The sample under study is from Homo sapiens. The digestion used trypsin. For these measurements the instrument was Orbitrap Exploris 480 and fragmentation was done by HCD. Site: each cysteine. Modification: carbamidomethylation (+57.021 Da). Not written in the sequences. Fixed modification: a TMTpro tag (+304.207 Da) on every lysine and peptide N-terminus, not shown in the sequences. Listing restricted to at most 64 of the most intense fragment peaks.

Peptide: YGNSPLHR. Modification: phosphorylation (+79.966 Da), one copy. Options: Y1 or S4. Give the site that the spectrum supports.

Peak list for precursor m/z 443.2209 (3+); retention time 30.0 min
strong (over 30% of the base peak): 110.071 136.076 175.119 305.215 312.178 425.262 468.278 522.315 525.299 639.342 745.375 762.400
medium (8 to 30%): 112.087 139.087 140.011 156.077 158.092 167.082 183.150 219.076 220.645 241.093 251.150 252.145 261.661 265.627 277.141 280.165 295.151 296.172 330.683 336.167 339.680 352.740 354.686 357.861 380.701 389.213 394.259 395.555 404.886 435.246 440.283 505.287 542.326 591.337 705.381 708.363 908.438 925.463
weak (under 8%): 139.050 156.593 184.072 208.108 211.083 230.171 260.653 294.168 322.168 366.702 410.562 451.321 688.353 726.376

The modification is on S4: YGNS[Phospho]PLHR. What is seen for b1 at 468.278, b2 at 525.299 and b3 at 639.342 fits S4 and does not fit Y1.

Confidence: very strong, 99%
Peak annotations: y2 = 312.178, y1 = 175.119, y4 = 522.315, y3 = 425.262, b1 = 468.278, b3 = 639.342, b2 = 525.299, immonium H = 110.071, immonium Y = 136.076, tag ion = 305.215, y7-H3PO4 = 762.400, a1 = 440.283, b4-H3PO4 = 708.363, y5-H3PO4²⁺ = 296.172, y4²⁺ = 261.661, y5-H3PO4 = 591.337, y2-NH3 = 295.151, y6-H3PO4 = 705.381, y4-NH3 = 505.287, immonium R-NH3 = 112.087, y1-NH3 = 158.092, internal-LH = 251.150, y2²⁺ = 156.593, precursor-H3PO4³⁺ = 410.562, y2-H2O = 294.168